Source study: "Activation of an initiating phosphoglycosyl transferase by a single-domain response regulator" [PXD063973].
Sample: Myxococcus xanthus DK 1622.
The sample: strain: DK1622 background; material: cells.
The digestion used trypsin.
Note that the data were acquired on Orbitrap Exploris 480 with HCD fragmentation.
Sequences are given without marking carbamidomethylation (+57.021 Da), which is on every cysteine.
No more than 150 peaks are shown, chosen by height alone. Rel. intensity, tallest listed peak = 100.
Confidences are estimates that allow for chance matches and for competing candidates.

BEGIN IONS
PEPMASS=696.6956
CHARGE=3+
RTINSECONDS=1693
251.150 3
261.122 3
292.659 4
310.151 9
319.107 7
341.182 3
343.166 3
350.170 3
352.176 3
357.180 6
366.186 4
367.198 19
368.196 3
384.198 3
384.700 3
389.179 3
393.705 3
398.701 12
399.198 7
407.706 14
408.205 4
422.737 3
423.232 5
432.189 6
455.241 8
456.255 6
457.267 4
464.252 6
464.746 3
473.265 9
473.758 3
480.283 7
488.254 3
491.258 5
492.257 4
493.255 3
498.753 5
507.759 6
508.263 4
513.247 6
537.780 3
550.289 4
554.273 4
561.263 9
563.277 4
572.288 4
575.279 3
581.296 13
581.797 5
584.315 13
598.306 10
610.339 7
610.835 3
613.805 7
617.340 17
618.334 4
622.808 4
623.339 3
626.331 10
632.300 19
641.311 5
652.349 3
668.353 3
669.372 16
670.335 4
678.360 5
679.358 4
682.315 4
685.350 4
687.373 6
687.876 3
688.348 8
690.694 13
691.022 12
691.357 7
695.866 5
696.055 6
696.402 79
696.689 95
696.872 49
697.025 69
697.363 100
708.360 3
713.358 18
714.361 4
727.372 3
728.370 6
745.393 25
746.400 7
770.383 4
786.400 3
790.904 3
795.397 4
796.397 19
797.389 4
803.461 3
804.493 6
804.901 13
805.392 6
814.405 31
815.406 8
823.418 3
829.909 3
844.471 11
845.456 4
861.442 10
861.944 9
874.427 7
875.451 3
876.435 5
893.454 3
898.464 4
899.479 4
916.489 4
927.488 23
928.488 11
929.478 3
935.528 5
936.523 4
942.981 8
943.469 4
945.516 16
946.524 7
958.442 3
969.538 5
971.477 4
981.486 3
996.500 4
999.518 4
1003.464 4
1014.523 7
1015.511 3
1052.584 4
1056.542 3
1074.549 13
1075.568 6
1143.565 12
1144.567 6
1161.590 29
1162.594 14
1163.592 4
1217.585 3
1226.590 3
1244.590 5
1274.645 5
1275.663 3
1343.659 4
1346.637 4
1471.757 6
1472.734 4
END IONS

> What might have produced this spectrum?
ARDIQETLSETVQHIYGK [0.99]

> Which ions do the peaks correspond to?
251.15 [HI internal], 292.66 [b5++], 343.17 [b3+], 350.17 [y3-NH3+], 357.18 [b6++], 367.20 [y3+], 398.70 [b7-H2O++], 407.71 [b7++], 408.21 [b7++ isotope], 422.74 [y7++], 455.24 [b8-H2O++], 456.26 [b4+], 464.25 [b8++], 464.75 [y8-NH3++], 473.27 [y8++], 480.28 [y4+], 498.75 [b9-H2O++], 507.76 [b9++], 508.26 [b9++ isotope], 537.78 [y9++], 563.28 [b10-H2O++], 572.29 [b10++], 581.30 [y10++], 581.80 [y10++ isotope], 584.32 [b5+], 613.81 [b11-H2O++], 617.34 [y5+], 622.81 [b11++], 690.69 [parent-H2O+++], 691.02 [parent-H2O+++ isotope], 691.36 [parent-H2O+++ 2nd isotope], 713.36 [b6+], 714.36 [b6+ isotope], 727.37 [b13-H2O++], 728.37 [y6-NH3+], 745.39 [y6+], 746.40 [y6+ isotope], 796.40 [b7-H2O+], 797.39 [b7-NH3+], 804.90 [b14++], 814.41 [b7+], 815.41 [b7+ isotope], 844.47 [y7+], 861.44 [b15++], 861.94 [b15++ isotope], 927.49 [b8+], 928.49 [b8+ isotope], 942.98 [b16++], 945.52 [y8+], 946.52 [y8+ isotope], 971.48 [b17++], 996.50 [b9-H2O+], 1014.52 [b9+], 1056.54 [y9-H2O+], 1074.55 [y9+], 1143.57 [b10+], 1144.57 [b10+ isotope], 1161.59 [y10+], 1162.59 [y10+ isotope], 1163.59 [y10+ 2nd isotope], 1226.59 [b11-H2O+], 1244.59 [b11+], 1343.66 [b12+], 1471.76 [b13+]
Likely co-fragmented peptide: EQTPHLPITAEEIAEDAAR (3+), giving 561.26 [y5+], 632.30 [y6+], 874.43 [y8+], 916.49 [b8+], 1003.46 [y9+]